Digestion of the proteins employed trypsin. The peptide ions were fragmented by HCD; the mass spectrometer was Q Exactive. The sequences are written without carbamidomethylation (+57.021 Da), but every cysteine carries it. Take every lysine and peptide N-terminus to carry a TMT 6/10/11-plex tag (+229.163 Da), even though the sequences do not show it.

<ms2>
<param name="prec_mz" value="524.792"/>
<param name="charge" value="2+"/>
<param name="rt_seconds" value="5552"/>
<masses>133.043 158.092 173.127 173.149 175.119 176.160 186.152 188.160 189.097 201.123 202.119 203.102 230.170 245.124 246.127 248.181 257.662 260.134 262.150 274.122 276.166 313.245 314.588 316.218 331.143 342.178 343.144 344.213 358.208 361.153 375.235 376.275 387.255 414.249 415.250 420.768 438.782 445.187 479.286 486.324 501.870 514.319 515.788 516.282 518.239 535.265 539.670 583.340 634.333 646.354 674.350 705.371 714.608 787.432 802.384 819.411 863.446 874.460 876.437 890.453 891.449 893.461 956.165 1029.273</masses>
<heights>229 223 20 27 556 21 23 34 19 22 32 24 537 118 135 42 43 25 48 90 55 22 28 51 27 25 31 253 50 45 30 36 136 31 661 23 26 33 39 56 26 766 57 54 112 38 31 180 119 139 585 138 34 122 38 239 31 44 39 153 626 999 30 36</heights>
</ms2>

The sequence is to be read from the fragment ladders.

The precursor has m/z 524.792 and charge 2+, which gives a neutral mass of 1047.569 Da.

y ladder as read from the C-terminus, with water plus a proton (19.018) as the base:
y1 175.119: +156.101 = R
y2 262.150: +87.031 = S
y3 375.235: +113.085 = L/I
y4 535.265: +160.030 = C(+57.02)
y5 634.333: +99.068 = V
y6 705.371: +71.038 = A
End of the y ladder to MH+: 343.21 = N with the terminal +229.16

Series: b; read from: N-terminus; start: a proton (1.007):
b1 344.213: +343.206 = N with the terminal +229.16
b2 415.250: +71.037 = A
b3 514.319: +99.069 = V
b4 674.350: +160.031 = C(+57.02)
b5 787.432: +113.082 = L/I
b6 874.460: +87.028 = S
Whole peptide (MH+, less water) minus the last b ion: 156.11 = R

This spectrum was matched to NAVCLSR, which has a computed mass of 1047.570 Da. Note that the steps do not separate L from I.

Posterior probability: 99%
Peaks accounted for: y1 (175.12), y2 (262.15), y3 (375.24), y4 (535.27), y5 (634.33), y6 (705.37), b1 (344.21), b2 (415.25), b3 (514.32), b4 (674.35), b5 (787.43), b6 (874.46), y1-NH3 (158.09), y2-NH3 (245.12), y3-NH3 (358.21), y4-NH3 (518.24), a1 (316.22), a2 (387.26), a3 (486.32), a4 (646.35), precursor-H2O++ (515.79), precursor-NH3++ (516.28), internal LS-CO (173.13), internal LS (201.12), internal CL-CO (246.13), internal CL (274.12), internal AVC (331.14), internal CLS-H2O (343.14), internal CLS (361.15), imm. C(cam) (133.04), intact tag (230.17)